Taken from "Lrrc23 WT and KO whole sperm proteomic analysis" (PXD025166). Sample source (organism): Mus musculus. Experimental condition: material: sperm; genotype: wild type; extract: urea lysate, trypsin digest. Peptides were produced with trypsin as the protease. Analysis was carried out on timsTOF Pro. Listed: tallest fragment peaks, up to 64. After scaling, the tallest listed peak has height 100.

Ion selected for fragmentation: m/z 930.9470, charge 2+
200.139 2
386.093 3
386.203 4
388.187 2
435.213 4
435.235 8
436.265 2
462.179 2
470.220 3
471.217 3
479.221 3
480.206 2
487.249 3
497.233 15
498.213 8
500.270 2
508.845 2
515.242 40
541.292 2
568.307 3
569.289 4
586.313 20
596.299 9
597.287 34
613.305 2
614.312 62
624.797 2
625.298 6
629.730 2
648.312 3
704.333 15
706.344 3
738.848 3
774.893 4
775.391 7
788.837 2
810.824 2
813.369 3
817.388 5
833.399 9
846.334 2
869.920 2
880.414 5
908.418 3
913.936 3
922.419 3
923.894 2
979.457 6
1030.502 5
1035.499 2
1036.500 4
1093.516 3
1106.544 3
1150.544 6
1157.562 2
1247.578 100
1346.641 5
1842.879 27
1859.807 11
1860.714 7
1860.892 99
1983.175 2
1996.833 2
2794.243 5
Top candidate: [+57.0215]-GLGTEVPGNFQGPDPYR, probability 65% / something unlisted, probability 35%
Observed mass: 1859.879 Da
Peak annotations:
200.139 2 a2
386.093 3 ?
386.203 4 b4
388.187 2 ?
435.213 4 ?
435.235 8 y3
436.265 2 ?
462.179 2 ?
470.220 3 ?
471.217 3 ?
479.221 3 ?
480.206 2 ?
487.249 3 a5
497.233 15 b5-H2O
498.213 8 ?
500.270 2 ?
508.845 2 ?
515.242 40 b5
541.292 2 ?
568.307 3 ?
569.289 4 ?
586.313 20 ?
596.299 9 b6-H2O
597.287 34 ?
613.305 2 ?
614.312 62 b6
624.797 2 ?
625.298 6 ?
629.730 2 ?
648.312 3 ?
704.333 15 y6
706.344 3 ?
738.848 3 ?
774.893 4 ?
775.391 7 ?
788.837 2 ?
810.824 2 ?
813.369 3 ?
817.388 5 y15^2
833.399 9 ?
846.334 2 ?
869.920 2 ?
880.414 5 ?
908.418 3 ?
913.936 3 ?
922.419 3 parent-NH3^2
923.894 2 ?
979.457 6 y8
1030.502 5 ?
1035.499 2 ?
1036.500 4 ?
1093.516 3 y9
1106.544 3 ?
1150.544 6 y10
1157.562 2 b11
1247.578 100 y11
1346.641 5 y12
1842.879 27 ?
1859.807 11 ?
1860.714 7 ?
1860.892 99 parent
1983.175 2 ?
1996.833 2 ?
2794.243 5 ?